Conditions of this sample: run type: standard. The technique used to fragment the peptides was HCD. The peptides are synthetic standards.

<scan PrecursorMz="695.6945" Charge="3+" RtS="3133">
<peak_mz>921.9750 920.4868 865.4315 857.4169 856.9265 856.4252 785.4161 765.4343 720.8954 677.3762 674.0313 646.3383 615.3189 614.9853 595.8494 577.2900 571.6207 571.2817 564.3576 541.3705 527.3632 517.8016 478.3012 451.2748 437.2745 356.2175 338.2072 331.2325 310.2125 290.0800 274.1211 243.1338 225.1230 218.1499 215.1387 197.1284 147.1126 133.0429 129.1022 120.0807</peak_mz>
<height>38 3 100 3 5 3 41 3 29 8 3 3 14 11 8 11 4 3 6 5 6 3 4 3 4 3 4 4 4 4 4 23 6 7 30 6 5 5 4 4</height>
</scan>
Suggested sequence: ELIC(+57.02)ESYGVRSIAEFLAK
Assignment confidence: confident
Elemental formula: C93H149N23O29S
Mass error: +0.2 ppm
Intensity explained: 87%
Order not fixed by the main ion series: E1-L2, G8-V9, R10-E14
Peak assignments:
y15²⁺ 865.4315
y14²⁺ 785.4161
y16²⁺ 921.9750
a2 215.1387
y13²⁺ 720.8954
b2 243.1338
y16³⁺ M+1 615.3189
y15³⁺ 577.2900
y16³⁺ 614.9853
y11²⁺ 595.8494
y12²⁺ 677.3762
y2 218.1499
b2-H2O 225.1230
imm(C(cam)) 133.0429
y1 147.1126
y15-NH3²⁺ 856.9265
internal IC(+57.02) 274.1211
y1-H2O 129.1022
b3-H2O 338.2072
internal C(+57.02)E 290.0800
imm(F) 120.0807
y4 478.3012
y3 331.2325
y15-H2O²⁺ 856.4252
b3 356.2175
y9²⁺ 517.8016